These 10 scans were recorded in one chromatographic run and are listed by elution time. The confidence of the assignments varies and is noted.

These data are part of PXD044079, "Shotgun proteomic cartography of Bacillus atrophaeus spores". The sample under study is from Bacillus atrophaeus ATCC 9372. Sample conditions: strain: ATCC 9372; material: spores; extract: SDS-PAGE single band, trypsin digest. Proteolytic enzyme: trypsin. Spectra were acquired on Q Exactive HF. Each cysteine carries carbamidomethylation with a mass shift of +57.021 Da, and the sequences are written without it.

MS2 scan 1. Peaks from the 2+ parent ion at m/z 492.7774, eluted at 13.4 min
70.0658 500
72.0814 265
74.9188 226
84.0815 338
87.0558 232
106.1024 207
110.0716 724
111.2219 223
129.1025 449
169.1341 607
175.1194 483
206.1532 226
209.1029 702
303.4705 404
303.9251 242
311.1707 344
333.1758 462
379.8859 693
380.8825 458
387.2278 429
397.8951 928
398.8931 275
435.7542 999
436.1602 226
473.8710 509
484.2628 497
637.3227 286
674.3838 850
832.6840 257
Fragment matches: [(70.07, "P immonium"), (72.08, "V immonium"), (84.08, "K-17 immonium"), (87.06, "a1"), (129.10, "y1-18"), (311.17, "b3"), (333.18, "y3"), (387.23, "y7^2"), (435.75, "y8^2"), (484.26, "precursor-17^2"), (674.38, "y6")]
Best hit: NPVNVKGEK (likely)

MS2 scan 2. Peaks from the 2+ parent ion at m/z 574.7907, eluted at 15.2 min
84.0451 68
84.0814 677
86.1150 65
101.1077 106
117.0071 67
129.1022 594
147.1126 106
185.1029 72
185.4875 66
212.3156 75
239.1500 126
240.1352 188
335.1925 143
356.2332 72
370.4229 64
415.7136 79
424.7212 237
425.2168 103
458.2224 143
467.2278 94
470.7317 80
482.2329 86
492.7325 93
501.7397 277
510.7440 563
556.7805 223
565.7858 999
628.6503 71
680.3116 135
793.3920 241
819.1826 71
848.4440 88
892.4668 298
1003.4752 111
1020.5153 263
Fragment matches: nothing assigned
Best hit: no confident match
Some peaks fit a peptide that may have been co-isolated: KQVISEETSK [z=2] - y1 147.11, y3 335.19, y6 680.31, y7 793.39, y8 892.47, y9 1020.52

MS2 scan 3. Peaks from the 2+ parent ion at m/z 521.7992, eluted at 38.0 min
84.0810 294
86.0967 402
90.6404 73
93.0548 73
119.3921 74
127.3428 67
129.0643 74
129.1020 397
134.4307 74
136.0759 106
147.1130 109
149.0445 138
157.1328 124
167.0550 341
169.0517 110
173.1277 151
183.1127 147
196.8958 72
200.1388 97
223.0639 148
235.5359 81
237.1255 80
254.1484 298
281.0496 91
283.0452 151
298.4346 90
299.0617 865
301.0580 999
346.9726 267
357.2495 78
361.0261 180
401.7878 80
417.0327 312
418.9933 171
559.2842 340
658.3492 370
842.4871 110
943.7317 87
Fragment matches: [(84.08, "K-17 immonium"), (86.10, "L/I immonium"), (129.10, "y1-18"), (147.11, "y1"), (173.13, "a2"), (183.11, "b2-18"), (254.15, "b3-18"), (559.28, "y7"), (658.35, "y8"), (842.49, "y10")]
Best hit: VTAIVGPSGGGK (very likely)
Calculated monoisotopic mass: 1041.5819 Da
Precursor error: +1.9 ppm
Taxon: Bacillus atrophaeus
Residues whose order the peaks leave open: V1-T2, A3-I4, G6-G11

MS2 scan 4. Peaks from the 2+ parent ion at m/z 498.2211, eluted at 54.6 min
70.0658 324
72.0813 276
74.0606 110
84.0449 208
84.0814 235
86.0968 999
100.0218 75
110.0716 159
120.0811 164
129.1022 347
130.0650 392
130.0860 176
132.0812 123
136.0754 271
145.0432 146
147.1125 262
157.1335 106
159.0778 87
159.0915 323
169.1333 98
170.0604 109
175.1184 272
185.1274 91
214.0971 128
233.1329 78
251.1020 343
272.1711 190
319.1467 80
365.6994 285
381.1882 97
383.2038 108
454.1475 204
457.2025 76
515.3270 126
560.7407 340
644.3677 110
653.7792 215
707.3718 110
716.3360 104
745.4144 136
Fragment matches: nothing assigned
Best hit: no confident match

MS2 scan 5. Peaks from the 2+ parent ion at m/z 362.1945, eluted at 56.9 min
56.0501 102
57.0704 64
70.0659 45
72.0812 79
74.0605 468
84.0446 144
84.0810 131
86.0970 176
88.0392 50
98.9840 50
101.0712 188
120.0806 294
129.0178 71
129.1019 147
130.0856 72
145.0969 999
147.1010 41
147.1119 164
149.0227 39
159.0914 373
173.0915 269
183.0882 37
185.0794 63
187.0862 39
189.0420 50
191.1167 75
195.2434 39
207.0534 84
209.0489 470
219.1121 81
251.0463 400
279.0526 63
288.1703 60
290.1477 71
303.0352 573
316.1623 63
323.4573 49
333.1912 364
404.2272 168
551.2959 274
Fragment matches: nothing assigned
Best hit: not identified

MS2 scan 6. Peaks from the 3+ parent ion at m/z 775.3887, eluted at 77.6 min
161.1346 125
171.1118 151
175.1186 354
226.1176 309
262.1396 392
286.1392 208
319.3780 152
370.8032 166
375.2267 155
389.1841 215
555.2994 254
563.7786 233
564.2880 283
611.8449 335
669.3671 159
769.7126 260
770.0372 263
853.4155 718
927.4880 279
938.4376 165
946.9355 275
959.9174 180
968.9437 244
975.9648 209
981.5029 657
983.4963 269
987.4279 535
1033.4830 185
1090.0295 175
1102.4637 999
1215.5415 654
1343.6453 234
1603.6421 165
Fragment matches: nothing assigned
Best hit: no confident match

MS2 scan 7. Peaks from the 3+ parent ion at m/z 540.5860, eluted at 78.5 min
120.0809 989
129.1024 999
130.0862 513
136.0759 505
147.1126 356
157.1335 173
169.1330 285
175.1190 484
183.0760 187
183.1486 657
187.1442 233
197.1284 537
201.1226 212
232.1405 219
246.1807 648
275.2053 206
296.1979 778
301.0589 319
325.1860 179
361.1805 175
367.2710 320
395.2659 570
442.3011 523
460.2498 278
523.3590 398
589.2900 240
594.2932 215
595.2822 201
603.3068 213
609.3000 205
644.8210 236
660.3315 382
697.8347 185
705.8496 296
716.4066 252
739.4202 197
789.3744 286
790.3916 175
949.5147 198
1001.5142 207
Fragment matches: [(120.08, "F immonium"), (129.10, "y1-18"), (130.09, "y1-17"), (136.08, "Y immonium"), (147.11, "y1"), (183.08, "b2-18"), (275.21, "y2"), (594.29, "y10^2"), (644.82, "y11^2"), (739.42, "y6"), (1001.51, "y8")]
Best hit: EAMTGEDFGYMLKK (very likely)
Calculated monoisotopic mass: 1618.7371 Da
Precursor error: -0.6 ppm
Taxon: Bacillus atrophaeus
Residues whose order the peaks leave open: E1-M3, G5-E6, D7-F8, G9-L12

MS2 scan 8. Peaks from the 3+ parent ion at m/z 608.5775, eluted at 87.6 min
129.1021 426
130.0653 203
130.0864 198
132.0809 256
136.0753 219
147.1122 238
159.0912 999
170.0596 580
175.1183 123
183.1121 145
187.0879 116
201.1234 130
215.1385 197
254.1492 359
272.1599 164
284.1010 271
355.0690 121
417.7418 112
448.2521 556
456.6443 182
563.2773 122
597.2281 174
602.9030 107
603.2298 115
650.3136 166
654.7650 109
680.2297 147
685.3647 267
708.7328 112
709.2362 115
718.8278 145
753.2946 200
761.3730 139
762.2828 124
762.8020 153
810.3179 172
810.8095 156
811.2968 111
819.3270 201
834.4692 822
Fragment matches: nothing assigned
Best hit: not identified

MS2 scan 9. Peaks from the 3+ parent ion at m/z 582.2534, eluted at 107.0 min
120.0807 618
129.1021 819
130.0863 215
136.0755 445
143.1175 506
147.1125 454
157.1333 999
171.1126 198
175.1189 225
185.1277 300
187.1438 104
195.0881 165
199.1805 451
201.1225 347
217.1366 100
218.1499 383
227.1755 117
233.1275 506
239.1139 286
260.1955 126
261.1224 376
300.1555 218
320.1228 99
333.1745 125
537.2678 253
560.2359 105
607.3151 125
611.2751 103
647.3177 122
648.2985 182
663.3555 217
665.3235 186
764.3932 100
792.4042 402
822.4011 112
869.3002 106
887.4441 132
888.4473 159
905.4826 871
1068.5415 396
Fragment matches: nothing assigned
Best hit: none found

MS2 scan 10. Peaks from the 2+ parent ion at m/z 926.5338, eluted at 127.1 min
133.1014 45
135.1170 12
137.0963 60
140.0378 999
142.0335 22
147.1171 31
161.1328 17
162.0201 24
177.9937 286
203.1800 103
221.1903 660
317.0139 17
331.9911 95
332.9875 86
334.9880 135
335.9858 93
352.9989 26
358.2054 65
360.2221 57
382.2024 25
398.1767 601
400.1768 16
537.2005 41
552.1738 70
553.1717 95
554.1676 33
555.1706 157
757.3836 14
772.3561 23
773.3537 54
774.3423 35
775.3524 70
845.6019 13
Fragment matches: nothing assigned
Best hit: no confident match